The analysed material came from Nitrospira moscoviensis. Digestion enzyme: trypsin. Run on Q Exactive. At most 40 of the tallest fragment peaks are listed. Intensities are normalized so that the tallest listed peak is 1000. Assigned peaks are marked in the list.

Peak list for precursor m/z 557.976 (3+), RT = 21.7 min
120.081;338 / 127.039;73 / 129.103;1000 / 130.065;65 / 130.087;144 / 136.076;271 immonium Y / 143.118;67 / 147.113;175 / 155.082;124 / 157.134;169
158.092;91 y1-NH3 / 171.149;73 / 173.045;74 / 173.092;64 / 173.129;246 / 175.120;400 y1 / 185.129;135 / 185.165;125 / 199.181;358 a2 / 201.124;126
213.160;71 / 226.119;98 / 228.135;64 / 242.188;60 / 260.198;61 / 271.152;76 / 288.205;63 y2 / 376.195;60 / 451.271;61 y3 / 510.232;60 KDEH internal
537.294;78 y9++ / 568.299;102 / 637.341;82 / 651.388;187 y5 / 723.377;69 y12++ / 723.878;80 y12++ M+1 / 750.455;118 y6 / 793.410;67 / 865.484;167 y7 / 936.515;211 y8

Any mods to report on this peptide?
The answer is no.

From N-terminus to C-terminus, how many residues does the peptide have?
Number of residues: 14.

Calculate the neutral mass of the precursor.
Take the m/z, subtract 1.00728, multiply what remains by 3, and you get 1670.906 Da.

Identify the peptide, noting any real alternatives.
LLKDEHADVSLYLR (confidence 0.99)

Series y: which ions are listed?
y1, y2, y3, y5, y6, y7, y8, y9 and y12.